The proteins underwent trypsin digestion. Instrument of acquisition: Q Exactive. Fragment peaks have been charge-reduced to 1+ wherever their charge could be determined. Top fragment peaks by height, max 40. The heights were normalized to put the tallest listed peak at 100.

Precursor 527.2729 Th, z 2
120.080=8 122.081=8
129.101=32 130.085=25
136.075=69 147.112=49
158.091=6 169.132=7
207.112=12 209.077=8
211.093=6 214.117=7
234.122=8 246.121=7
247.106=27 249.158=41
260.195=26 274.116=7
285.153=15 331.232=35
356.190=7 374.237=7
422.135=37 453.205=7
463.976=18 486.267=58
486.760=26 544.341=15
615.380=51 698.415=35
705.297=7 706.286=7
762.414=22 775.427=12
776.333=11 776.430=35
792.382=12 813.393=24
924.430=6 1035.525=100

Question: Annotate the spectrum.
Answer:
147.11,y1
260.20,y2
331.23,y3
544.34,y5
615.38,y6
762.41,y7
129.10,y1-H2O
130.09,y1-NH3
698.42,y7-CH4SO
274.12,b2-H2O
422.14,b3-NH3
705.30,b6-H2O
706.29,b6-NH3
776.33,b7-H2O
214.12,int(NV)
285.15,int(ANV)
356.19,int(ANVA)
136.08,imm Y

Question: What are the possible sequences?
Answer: QYM(ox)ANVALK
Confidence in the match: confident